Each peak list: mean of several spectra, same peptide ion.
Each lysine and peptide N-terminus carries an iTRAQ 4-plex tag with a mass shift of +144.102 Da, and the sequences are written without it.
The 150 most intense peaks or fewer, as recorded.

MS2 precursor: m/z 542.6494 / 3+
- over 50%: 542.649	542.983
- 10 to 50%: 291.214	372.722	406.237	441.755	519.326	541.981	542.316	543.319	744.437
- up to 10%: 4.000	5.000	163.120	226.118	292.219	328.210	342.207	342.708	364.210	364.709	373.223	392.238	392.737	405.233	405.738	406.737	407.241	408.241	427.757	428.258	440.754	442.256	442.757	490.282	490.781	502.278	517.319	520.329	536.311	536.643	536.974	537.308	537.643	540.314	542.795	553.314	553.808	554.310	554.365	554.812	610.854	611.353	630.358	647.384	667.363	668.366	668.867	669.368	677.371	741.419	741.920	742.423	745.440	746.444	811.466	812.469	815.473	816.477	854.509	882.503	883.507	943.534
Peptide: KHEQAPQIDK
Assignment confidence: 99%
Modified residues: only the fixed ones; Matched intensity: 78%; Stretches of unproven order: K1-H2
Peak labels: 291.214 -> y(1) +K; 519.326 -> y(3) +ID; 647.384 -> y(4) +Q; 744.437 -> y(5) +P; 372.722 -> y(5)++; 815.473 -> y(6) +A; 943.534 -> y(7) +Q; 554.365 -> b(2) +KH; 342.207 -> b(3)++ +E; 811.466 -> b(4) +Q; 882.503 -> b(5) +A; 441.755 -> b(5)++; 490.282 -> b(6)++ +P; 554.310 -> b(7)++ +Q; 610.854 -> b(8)++ +I; 668.366 -> b(9)++ +D; 630.358 -> y(4)-NH3; 364.210 -> y(5)-NH3++; 854.509 -> a(5); 536.643 -> precursor-H2O+++; 536.974 -> precursor-NH3+++; 542.649 -> precursor+++; 226.118 -> PQ internal; 292.219 -> y(1) iso1; 342.708 -> b(3)++ iso1; 364.709 -> y(5)-NH3++ iso1; 373.223 -> y(5)++ iso1; 442.256 -> b(5)++ iso1; 442.757 -> b(5)++ iso2; 490.781 -> b(6)++ iso1; 520.329 -> y(3) iso1; 537.308 -> precursor-NH3+++ iso1; 537.643 -> precursor-NH3+++ iso2; 542.983 -> precursor+++ iso1; 543.319 -> precursor+++ iso2; 554.812 -> b(7)++ iso1; 611.353 -> b(8)++ iso1; 668.867 -> b(9)++ iso1; 669.368 -> b(9)++ iso2; 745.440 -> y(5) iso1; 746.444 -> y(5) iso2; 812.469 -> b(4) iso1; 816.477 -> y(6) iso1; 883.507 -> b(5) iso1

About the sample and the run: Sample from Plasmodium falciparum. Fragmented using HCD.